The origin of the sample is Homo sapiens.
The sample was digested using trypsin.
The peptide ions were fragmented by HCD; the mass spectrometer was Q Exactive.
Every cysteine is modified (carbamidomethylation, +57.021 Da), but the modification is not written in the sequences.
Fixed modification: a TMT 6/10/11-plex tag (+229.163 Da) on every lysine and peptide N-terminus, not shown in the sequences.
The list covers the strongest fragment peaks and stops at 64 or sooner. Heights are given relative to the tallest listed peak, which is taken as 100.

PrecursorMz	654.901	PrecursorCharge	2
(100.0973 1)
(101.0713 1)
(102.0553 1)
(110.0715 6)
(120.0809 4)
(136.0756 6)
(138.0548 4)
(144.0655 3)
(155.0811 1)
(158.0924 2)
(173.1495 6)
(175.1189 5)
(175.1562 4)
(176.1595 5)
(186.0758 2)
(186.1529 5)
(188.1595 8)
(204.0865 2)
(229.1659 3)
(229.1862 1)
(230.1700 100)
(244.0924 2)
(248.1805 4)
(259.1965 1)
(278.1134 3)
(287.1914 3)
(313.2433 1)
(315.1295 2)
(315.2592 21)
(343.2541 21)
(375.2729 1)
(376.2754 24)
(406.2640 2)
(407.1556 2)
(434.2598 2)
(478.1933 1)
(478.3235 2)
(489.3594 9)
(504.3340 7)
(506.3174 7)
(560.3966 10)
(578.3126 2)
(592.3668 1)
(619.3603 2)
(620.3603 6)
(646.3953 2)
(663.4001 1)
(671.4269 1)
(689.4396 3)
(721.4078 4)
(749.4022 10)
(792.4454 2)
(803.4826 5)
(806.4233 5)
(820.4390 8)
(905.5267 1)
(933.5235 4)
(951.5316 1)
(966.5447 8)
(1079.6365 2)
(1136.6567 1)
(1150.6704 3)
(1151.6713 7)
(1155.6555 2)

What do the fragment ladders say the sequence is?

Neutral precursor mass: 1307.787 Da, from m/z 654.901 at charge 2+.

The y series goes from the C-terminus, and its starting value is water plus a proton (19.018):
y1 376.2754: +357.2576 = K(+229.16)
y2 489.3594: +113.0840 = L/I
y3 560.3966: +71.0372 = A
y4 689.4396: +129.0430 = E
y5 803.4826: +114.0430 = N
y6 966.5447: +163.0621 = Y
Last y ion to MH+: 342.25 = L/I with the terminal +229.16

b series (read from the N-terminus; start 1.007, a proton):
b1 343.2541: +342.2468 = L/I with the terminal +229.16
b2 506.3174: +163.0633 = Y
b3 620.3603: +114.0429 = N
b4 749.4022: +129.0419 = E
b5 820.4390: +71.0368 = A
b6 933.5235: +113.0845 = L/I
Going from the last b ion to the whole peptide (MH+ minus water): 357.26 = K(+229.16)

The peptide that matches is IYNEALK, with a calculated mass of 1307.785 Da. The masses do not tell L from I, so that choice is not read from the ladders.

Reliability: 95%
Annotated peaks: imm(E) at 102.0553 | imm(Y) at 136.0756 | cleaved tag at 230.1700 | internal-NEA at 315.1295 | a1 at 315.2592 | b1 at 343.2541 | y1 at 376.2754 | internal-YNE at 407.1556 | internal-YNEA at 478.1933 | a2 at 478.3235 | y2 at 489.3594 | b2 at 506.3174 | y3 at 560.3966 | a3 at 592.3668 | b3 at 620.3603 | y4-H2O at 671.4269 | y4 at 689.4396 | a4 at 721.4078 | b4 at 749.4022 | a5 at 792.4454 | y5 at 803.4826 | b5 at 820.4390 | a6 at 905.5267 | b6 at 933.5235 | y6 at 966.5447